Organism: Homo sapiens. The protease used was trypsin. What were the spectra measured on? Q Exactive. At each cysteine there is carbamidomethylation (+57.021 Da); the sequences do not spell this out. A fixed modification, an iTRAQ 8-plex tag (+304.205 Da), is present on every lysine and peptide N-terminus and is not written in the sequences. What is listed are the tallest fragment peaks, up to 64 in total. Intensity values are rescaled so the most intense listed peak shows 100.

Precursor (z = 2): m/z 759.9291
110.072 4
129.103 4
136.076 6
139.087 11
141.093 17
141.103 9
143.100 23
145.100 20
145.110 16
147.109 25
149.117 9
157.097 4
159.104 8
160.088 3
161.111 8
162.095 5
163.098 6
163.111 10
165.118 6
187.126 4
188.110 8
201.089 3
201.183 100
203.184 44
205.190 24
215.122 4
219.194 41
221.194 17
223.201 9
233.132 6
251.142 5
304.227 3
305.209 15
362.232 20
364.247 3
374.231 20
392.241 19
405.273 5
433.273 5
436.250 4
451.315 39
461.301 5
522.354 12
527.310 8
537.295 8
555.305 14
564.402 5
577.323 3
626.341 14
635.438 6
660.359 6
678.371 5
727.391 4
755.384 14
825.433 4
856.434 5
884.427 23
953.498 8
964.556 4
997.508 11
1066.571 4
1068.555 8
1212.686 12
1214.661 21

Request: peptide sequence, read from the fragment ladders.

The 2+ precursor at m/z 759.9291 corresponds to a neutral mass of 1517.844 Da.

y fragments, read from the C-terminus, starting with one water and one proton (19.018):
y1 451.315: +432.297 = K(+304.21)
y2 522.354: +71.039 = A
y3 635.438: +113.084 = L/I
y? 964.556: +329.118 = unidentified residues
From the final y ion to the whole peptide (MH+): 554.29 = possibly S + Y, after taking off the terminal +304.21

We read the b series from the N-terminus, starting from a proton (1.007):
b1 392.241: +391.234 = S with the terminal +304.21
b2 555.305: +163.064 = Y
b3 626.341: +71.036 = A
b4 755.384: +129.043 = E
b5 884.427: +129.043 = E
b6 997.508: +113.081 = L/I
b7 1068.555: +71.047 = A
Subtract the last b ion from the whole peptide (MH+, less water): 432.29 = K(+304.21)

Result: SYAEELAK, 1517.855 Da (calculated). Caveat: nothing in these steps tells L from I.

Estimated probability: 0.99
Ion assignments:
136.08	imm(Y)
305.21	cleaved tag
364.25	a1
374.23	y4-NH3^2+
392.24	b1
451.32	y1
522.35	y2
527.31	a2
537.30	b2-H2O
555.31	b2
626.34	b3
635.44	y3
727.39	a4
755.38	b4
856.43	a5
884.43	b5
964.56	y6
997.51	b6
1068.56	b7